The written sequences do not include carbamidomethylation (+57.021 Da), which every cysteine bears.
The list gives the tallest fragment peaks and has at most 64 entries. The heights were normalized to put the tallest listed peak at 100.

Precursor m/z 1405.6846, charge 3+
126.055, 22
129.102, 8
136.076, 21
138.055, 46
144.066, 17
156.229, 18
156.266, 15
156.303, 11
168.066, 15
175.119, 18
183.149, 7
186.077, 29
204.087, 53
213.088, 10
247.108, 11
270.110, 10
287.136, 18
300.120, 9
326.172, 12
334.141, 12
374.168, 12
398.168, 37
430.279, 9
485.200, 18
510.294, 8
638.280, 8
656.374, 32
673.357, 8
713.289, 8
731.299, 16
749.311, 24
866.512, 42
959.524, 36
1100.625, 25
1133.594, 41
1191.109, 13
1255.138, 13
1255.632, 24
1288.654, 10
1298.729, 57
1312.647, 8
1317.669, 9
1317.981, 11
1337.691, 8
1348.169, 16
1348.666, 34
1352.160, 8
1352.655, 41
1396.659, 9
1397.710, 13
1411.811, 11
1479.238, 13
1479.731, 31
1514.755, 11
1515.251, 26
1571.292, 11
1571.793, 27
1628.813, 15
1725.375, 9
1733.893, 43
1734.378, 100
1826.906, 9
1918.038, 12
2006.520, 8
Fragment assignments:
y1: 175.119
y4: 430.279
y6: 656.374
y8: 866.512
y10: 1100.625
y12: 1298.729
y13: 1411.811
y18: 1918.038
y18^2: 959.524
y21^2: 1133.594
y23^2: 1255.138
y24^2: 1312.647
y25^2: 1348.169
y26^2: 1397.710
y27^2: 1479.238
y28^2: 1514.755
y29^2: 1571.292
y30^2: 1628.813
y32^2: 1733.893
b7: 749.311
y32-NH3^2: 1725.375
b2-H2O: 247.108
b3-H2O: 334.141
b7-H2O: 731.299
internal PD: 213.088
internal PDG: 270.110
internal SPD: 300.120
internal PID: 326.172
internal PDGQ: 398.168
internal PIDLA: 510.294
internal PIDLAY: 673.357
imm(Y): 136.076
y23^2 isotope: 1255.632
y25^2 isotope: 1348.666
y27^2 isotope: 1479.731
y28^2 isotope: 1515.251
y29^2 isotope: 1571.793
Proposed peptide: YTSPDGQPIDLAYVADENGYQPQGSHLPTPHPIPEAIAR
Posterior probability: 0.90
Competing matches: none in contention
Mods: none
Molecular formula: C188H280N50O61
Theoretical neutral mass: 4214.0345 Da
Share of listed intensity explained: 59%
Measured neutral mass: 4214.032 Da

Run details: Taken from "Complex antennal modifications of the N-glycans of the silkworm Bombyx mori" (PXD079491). Species of origin: Bombyx mori. Conditions of this sample: extract: HILIC glycopeptide enrichment, trypsin in-solution digest. Protein cleavage by trypsin. The fragmentation method was HCD, and the measurements were made on Q Exactive HF.